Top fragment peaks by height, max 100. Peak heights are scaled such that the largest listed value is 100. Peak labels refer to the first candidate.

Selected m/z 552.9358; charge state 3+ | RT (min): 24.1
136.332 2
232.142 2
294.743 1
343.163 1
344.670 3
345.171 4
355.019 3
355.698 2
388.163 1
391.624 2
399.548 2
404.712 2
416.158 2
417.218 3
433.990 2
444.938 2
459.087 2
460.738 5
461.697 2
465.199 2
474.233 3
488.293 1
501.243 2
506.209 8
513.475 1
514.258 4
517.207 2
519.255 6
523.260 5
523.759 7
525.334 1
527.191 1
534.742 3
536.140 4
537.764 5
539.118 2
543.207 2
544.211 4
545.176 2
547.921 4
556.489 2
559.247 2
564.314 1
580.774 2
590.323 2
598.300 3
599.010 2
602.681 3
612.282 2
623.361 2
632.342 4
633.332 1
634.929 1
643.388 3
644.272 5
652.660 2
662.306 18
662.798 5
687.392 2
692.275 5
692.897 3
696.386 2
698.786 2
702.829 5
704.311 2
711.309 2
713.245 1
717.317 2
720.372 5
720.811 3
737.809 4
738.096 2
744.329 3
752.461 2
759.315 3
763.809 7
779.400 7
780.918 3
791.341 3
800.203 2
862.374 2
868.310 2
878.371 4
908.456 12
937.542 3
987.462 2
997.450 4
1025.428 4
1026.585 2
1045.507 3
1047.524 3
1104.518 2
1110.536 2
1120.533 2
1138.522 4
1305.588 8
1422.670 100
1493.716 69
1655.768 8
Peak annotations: 232.14 -> y2 | 416.16 -> int. YDH | 501.24 -> y5-H2O | 514.26 -> y9-H2O++ | 519.26 -> y5 | 523.26 -> y9++ | 580.77 -> y10++ | 632.34 -> y6 | 662.31 -> y11++ | 702.83 -> y12-H2O++ | 704.31 -> b12-H2O++ | 779.40 -> y7 | 878.37 -> b7 | 908.46 -> y8 | 997.45 -> a8 | 1025.43 -> b8 | 1045.51 -> y9 | 1110.54 -> a9 | 1120.53 -> b9-H2O | 1138.52 -> b9 | 1305.59 -> y11-H2O | 1422.67 -> y12 | 1493.72 -> y13
Candidate peptides:
#1 YAVYDHEFLTADGR 90%
Modified residues: none | Chemical formula: C75H105N19O24 | Calculated mass: 1655.7580 Da | Precursor error: +16.6 ppm | Bond coverage: 10 of 13 | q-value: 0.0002 | Order taken from the database: T10-D12, G13-R14

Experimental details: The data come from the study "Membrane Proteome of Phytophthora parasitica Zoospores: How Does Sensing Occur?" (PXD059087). Source species: Phytophthora nicotianae. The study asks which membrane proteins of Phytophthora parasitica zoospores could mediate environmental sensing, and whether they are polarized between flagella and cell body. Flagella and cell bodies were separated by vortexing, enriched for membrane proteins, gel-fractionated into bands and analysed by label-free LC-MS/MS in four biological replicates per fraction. Sample details: material: zoospore flagella membrane fraction; time: zoospore stage; medium: V8 liquid medium, then 2% water agar for 7 days, zoospores released in water; extract: membrane-enriched (Mem-PER), SDS-PAGE gel band in-gel tryptic digest. The proteins were cleaved with trypsin. Instrument = timsTOF Pro.